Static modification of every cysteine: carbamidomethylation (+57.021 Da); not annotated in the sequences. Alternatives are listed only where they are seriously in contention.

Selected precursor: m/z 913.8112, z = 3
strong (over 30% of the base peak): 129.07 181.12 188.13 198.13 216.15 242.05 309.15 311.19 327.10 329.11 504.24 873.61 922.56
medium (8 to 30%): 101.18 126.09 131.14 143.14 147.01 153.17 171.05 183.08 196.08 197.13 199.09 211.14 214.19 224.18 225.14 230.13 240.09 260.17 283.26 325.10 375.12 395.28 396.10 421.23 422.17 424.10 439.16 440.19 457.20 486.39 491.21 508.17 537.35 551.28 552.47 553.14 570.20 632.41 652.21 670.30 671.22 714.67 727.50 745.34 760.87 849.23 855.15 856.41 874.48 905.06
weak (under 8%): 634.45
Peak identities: 147.01 y1 +K, 260.17 y2 +L, 375.12 y3 +D, 504.24 y4 +E, 632.41 y5 +K, 745.34 y6 +L, 873.61 y7 +K, 922.56 y15^2+, 216.15 b2 +NT, 329.11 b3 +I, 457.20 b4 +Q, 570.20 b5 +L, 129.07 y1-18, 242.05 y2-18, 727.50 y6-18, 198.13 b2-18, 311.19 b3-18, 439.16 b4-18, 440.19 b4-17, 188.13 a2, 874.48 y7 M+1
Proposed peptide: NTIQLPTQPLNSEEWDKLKEDLK
Conf.: 99%
Runners-up: none close
Molecular formula: C121H195N31O41
Calculated monoisotopic mass: 2738.4127 Da
Mass error: -0.3 ppm
Explained intensity: 50%

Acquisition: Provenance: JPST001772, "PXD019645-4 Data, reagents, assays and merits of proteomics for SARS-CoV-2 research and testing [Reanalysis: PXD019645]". Protease used: trypsin. Tandem mass spectra were obtained on Orbitrap Fusion Lumos. Fragment tolerance: 0.5 m/z.